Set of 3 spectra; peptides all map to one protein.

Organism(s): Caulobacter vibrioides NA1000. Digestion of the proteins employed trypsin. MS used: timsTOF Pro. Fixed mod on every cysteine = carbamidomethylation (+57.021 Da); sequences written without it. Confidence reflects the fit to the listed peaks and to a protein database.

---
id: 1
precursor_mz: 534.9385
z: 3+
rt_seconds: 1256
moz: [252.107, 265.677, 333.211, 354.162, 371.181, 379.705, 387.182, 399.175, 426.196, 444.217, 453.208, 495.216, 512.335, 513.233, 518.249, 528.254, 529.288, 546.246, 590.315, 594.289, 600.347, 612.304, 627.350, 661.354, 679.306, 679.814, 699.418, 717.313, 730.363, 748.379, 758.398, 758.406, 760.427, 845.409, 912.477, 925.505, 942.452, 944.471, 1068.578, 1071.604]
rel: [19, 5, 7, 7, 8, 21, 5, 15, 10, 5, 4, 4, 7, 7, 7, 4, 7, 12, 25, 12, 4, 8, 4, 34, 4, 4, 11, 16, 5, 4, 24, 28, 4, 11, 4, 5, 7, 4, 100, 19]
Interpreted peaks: y3 +SVK (333.211), y6 +GAE (590.315), y7 +A (661.354), y8 +P (758.406), y8^2 (379.705), y12^2 (529.288), b3 +GGH (252.107), b4 +F (399.175), b5 +F (546.246), b8 +GGG (717.313), b9 +K (845.409), b10 +P (942.452), b15^2 (679.306), y10-H2O (925.505), a4 (371.181), a5 (518.249), internal PAGAE (426.196), internal PAGAES (513.233), b15^2+i (679.814)
First choice: GGHFFGGGKPAGAESVK, confident

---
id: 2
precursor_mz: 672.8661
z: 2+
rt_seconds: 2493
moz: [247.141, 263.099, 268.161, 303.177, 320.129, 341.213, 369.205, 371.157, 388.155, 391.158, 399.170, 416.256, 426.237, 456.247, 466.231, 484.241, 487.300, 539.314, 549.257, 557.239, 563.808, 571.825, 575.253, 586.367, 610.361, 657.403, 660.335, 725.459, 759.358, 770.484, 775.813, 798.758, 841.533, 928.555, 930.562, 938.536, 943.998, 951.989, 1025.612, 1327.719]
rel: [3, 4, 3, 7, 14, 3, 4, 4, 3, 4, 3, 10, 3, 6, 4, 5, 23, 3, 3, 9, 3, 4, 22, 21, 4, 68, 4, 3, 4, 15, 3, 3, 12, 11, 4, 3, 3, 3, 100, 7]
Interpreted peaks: y2 +QR (303.177), y3 +L (416.256), y4 +A (487.300), y5 +V (586.367), y6 +A (657.403), y7 +I (770.484), y8 +A (841.533), y9 +S (928.555), y10 +P (1025.612), b3 +GFD (320.129), b6 +PSA (575.253), b8 +IA (759.358), b4-H2O (399.170), b6-H2O (557.239), internal DPSA (371.157), internal PSAIAV (539.314)
First choice: GFDPSAIAVALQR, confident

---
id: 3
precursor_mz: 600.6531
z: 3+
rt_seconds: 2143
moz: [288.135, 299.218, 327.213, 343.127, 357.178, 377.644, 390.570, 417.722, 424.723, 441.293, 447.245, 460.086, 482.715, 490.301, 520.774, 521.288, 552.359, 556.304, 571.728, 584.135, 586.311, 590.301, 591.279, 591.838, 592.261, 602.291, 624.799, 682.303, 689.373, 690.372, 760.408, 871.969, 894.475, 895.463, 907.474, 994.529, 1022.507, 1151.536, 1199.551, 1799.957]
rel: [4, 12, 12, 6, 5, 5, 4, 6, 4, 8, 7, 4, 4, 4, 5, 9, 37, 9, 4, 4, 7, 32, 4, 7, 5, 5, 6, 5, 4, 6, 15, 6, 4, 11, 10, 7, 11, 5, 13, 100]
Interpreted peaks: y4 (590.301), y5 +V (689.373), y6 +A (760.408), y7 +F (907.474), y8 +D (1022.507), y9 +E (1151.536), y10^2 +P (624.799), b3 +RGI (327.213), b5 +PK (552.359), b8^2 +PED (447.245), b9^2 +F (520.774), b10^2 +A (556.304), a3 (299.218), prec (1799.957)
First choice: RGIPKPEDFAVWQTR, confident

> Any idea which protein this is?
Alpha2 macroglobulin domain-containing extracellular protein (CCNA_03686, A0A0H3CDR9).